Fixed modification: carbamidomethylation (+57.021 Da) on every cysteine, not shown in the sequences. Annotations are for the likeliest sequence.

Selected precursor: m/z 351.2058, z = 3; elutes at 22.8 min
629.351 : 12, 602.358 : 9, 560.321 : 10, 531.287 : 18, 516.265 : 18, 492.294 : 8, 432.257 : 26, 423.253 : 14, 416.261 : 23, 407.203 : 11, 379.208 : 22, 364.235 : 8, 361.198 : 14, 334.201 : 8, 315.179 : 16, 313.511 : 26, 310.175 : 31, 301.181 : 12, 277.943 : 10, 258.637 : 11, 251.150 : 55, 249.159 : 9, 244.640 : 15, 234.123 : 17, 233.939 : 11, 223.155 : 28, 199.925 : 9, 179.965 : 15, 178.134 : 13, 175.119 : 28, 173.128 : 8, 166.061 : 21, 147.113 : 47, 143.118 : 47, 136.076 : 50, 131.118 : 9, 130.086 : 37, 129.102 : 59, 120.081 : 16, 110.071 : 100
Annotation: imm(H) (110.071); y1-H2O (129.102); y1-NH3 (130.086); imm(Y) (136.076); y1 (147.113); a2 (223.155); b2 (251.150); y2 (310.175); y7^3+ (313.511); b5^2+ (315.179); b3 (364.235); HLQ internal (379.208); b4 (492.294); HLQH internal (516.265); y4 (560.321); b5 (629.351)
Peptide: LHLQHLYK, probability 99%
Calculated monoisotopic mass: 1050.5974 Da
Error: -1.8 ppm
Intensity explained: 59%
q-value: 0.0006
Observed mass: 1050.596 Da

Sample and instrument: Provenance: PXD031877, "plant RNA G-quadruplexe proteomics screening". The sample under study is from Arabidopsis thaliana. Biotin-RNA bound to streptavidin beads, pull-down from 7-day-old seedling lysate, elution by boiling in SDS loading buffer, SDS-PAGE, LC-MS/MS (Q Exactive HF-X), spectral counting. Sample details: material: 7-day-old seedling lysate. Digested with trypsin. Instrument used: Q Exactive HF-X.